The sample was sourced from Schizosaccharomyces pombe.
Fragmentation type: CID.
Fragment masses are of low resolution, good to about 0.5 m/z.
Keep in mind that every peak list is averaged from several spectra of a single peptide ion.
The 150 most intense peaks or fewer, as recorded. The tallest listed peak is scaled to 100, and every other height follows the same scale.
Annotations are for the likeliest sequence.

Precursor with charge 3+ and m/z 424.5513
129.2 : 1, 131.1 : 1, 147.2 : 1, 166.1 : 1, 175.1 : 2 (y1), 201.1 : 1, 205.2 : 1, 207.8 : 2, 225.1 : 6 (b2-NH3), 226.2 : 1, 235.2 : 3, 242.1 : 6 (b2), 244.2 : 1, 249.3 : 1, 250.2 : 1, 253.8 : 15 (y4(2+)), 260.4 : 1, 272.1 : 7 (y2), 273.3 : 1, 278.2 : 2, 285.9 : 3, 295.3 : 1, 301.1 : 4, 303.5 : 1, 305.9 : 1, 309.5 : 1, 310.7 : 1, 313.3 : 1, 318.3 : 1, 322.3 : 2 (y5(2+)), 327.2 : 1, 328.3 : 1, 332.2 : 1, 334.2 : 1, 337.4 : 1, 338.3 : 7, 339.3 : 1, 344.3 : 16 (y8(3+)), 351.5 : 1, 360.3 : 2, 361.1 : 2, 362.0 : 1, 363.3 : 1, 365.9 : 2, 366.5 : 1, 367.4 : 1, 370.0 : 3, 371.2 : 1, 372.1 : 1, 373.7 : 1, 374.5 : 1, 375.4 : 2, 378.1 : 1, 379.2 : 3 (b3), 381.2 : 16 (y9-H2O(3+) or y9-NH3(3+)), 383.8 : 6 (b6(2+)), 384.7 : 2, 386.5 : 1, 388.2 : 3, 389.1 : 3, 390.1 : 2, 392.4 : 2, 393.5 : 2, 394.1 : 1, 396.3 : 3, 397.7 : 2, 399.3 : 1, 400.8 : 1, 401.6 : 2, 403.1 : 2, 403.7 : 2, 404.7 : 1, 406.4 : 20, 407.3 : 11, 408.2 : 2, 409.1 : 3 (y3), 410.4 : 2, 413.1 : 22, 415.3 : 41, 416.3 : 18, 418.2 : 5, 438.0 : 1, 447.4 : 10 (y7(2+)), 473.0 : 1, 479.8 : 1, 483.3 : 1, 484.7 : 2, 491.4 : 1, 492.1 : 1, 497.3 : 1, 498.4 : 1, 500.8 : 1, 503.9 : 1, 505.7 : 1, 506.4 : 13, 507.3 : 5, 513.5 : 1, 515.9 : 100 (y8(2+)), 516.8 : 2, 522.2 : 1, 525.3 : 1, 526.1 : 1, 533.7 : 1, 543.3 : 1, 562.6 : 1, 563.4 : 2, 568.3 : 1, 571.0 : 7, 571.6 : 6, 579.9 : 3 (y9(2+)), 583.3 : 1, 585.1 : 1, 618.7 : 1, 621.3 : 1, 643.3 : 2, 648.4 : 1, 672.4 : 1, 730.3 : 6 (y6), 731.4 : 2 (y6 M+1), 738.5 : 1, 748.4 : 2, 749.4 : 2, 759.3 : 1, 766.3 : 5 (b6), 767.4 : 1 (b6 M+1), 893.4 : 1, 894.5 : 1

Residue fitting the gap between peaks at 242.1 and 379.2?
The distance between the peaks is 137.1, which fits the residue mass of histidine (H), 137.1.

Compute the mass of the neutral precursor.
With 1.00728 as the proton mass, (m/z − 1.00728) × 3 = 1270.632 Da.

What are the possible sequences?
IQHYSHPHPR, probability 99%

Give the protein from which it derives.
Alpha,alpha-trehalose-phosphate synthase [UDP-forming] (tps1, P40387), residues 484 to 493.

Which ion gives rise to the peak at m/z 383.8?
What appears at m/z 383.8 is b6(2+), namely the first 6 residues (IQHYSH), charge 2+.

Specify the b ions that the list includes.
b2, b3 and b6.